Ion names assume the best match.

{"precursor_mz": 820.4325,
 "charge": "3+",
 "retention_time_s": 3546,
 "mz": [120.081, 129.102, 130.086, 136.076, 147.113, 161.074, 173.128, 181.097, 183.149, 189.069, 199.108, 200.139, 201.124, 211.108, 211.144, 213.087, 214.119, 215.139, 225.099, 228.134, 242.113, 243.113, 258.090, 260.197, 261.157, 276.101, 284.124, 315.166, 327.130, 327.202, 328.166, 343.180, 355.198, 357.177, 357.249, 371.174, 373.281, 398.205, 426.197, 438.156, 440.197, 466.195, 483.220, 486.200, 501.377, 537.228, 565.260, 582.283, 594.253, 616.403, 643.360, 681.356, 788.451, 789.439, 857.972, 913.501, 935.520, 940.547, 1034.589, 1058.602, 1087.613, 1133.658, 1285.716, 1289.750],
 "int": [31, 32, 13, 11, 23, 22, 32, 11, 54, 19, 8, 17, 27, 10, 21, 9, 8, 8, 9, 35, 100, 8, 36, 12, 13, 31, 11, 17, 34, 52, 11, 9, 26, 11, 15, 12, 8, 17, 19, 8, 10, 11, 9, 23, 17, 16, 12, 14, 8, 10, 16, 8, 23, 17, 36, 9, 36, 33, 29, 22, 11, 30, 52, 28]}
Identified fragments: 147.11 = y1, 260.20 = y2, 373.28 = y3, 501.38 = y4, 616.40 = y5, 788.45 = y7, 935.52 = y8, 1034.59 = y9, 1133.66 = y10, 1289.75 = y12, 857.97 = y16++, 189.07 = b2, 276.10 = b3, 129.10 = y1-H2O, 130.09 = y1-NH3, 258.09 = b3-H2O, 371.17 = b4-H2O, 486.20 = b5-NH3, 161.07 = a2, 315.17 = internal SLN, 327.13 = internal PDN, 357.18 = internal NLE, 426.20 = internal PDNV, 483.22 = internal PDNVG, 120.08 = F immonium
Peptide: GMSLNLEPDNVGVVVFGN(deam)DKLIK, probability 98%
PTMs: deamidation on N18; Elemental formula: C109H179N27O35S; Explained intensity: 42%; Backbone bonds with an ion: 13 of 22; Protein match: ATP synthase F(1) complex subunit alpha, mitochondrial (Atp5f1a, Q03265); Order not fixed by the main ion series: G1-M2, L4-E7, P8-V11, G12-V13, G17-N18

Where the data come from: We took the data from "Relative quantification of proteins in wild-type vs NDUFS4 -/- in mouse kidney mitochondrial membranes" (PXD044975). Sample species: Mus musculus. The sample: material: kidney mitochondrial membranes; genotype: wild type; health: healthy; time: age 4-5 weeks. Enzyme: trypsin. Which instrument and fragmentation? Q Exactive HF and HCD.